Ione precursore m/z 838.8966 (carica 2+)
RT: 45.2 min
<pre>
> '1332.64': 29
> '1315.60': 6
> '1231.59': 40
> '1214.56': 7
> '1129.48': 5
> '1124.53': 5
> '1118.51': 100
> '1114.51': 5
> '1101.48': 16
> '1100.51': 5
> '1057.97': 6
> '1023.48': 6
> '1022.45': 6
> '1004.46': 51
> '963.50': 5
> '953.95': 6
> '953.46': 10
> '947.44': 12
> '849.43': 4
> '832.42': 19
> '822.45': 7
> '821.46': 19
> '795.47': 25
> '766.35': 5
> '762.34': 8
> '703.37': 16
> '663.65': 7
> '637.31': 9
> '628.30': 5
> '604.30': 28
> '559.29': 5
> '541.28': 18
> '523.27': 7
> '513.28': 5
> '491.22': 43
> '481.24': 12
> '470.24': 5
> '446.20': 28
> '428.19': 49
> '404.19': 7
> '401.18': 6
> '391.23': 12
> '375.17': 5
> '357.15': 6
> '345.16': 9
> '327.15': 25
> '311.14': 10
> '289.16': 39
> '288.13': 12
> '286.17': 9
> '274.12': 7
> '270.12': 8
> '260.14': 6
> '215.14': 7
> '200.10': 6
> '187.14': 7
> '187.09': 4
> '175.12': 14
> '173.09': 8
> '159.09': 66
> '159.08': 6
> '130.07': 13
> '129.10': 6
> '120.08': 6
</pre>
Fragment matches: {"175.12": "y1 +R", "289.16": "y2 +N", "404.19": "y3 +D", "491.22": "y4 +S", "604.30": "y5 +I", "703.37": "y6 +V", "832.42": "y7 +E", "947.44": "y8 +D", "1004.46": "y9 +G", "1118.51": "y10 +N", "1231.59": "y11 +I", "1332.64": "y12 +T", "159.08": "b2 +AS", "345.16": "b3 +W", "446.20": "b4 +T", "559.29": "b5 +I", "1101.48": "y10-NH3", "1214.56": "y11-NH3", "1315.60": "y12-NH3", "327.15": "b3-H2O", "428.19": "b4-H2O", "541.28": "b5-H2O", "187.14": "internal TI-CO", "215.14": "internal TI", "260.14": "internal WT-CO", "270.12": "internal WT-H2O", "274.12": "internal SW", "288.13": "internal WT", "357.15": "internal SWT-H2O", "375.17": "internal SWT", "159.09": "imm W"}
Top hit: ASWTINGDEVISDNR
Probability: 0.99
Runners-up: n/a
Modifications: none; Elemental formula: C70H109N21O27; Theoretical neutral mass: 1675.7802 Da; Mass error: -0.9 ppm; Matched intensity: 73%; From protein: non-specific serine/threonine protein kinase (PSYICH_LOCUS4557, A0A9P0CR31); Species: Psylliodes chrysocephalus; Order not shown by the fragments: A1-S2

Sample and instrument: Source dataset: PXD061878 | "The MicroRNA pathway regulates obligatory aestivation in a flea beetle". Species sampled: Psylliodes chrysocephalus. Sample details: material: whole body, adult females (pool of 4). The protease used was trypsin. These are HCD spectra acquired on Q Exactive.